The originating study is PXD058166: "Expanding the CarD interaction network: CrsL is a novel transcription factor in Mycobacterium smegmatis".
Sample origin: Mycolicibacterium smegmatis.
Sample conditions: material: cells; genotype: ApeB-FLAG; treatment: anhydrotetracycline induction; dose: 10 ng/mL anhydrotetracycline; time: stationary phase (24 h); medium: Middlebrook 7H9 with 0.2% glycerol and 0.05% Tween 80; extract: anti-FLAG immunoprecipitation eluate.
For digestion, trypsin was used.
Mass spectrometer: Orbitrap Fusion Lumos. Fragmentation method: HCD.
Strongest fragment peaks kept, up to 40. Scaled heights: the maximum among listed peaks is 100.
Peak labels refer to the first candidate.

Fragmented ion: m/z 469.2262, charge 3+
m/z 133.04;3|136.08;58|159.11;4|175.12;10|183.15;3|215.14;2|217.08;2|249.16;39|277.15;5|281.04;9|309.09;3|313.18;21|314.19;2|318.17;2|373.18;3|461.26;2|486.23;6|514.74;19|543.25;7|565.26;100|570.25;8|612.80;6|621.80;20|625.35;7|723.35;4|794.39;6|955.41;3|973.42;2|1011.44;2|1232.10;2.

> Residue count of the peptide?
Peptide length = 11 residues.

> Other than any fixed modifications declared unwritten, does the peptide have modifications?
Yes. Modification list: carbamidomethylation on C5.

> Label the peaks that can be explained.
133.04 is imm. C(cam); 136.08 is imm. Y; 175.12 is y1+; 215.14 is LT internal; 249.16 is a2+; 277.15 is b2+; 313.18 is y4++; 314.19 is y2-NH3+; 461.26 is y3-NH3+; 486.23 is y7++; 514.74 is y8++; 565.26 is y9++; 612.80 is y10-H2O++; 621.80 is y10++; 625.35 is y4+; 723.35 is y5-NH3+; 794.39 is y6-NH3+; 1011.44 is y8-NH3+

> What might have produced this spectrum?
YLTGC[Carbamidomethyl]ADFFRR (prob. 0.99)

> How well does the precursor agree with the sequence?
Calculated m/z: 469.2276; error: -2.9 ppm.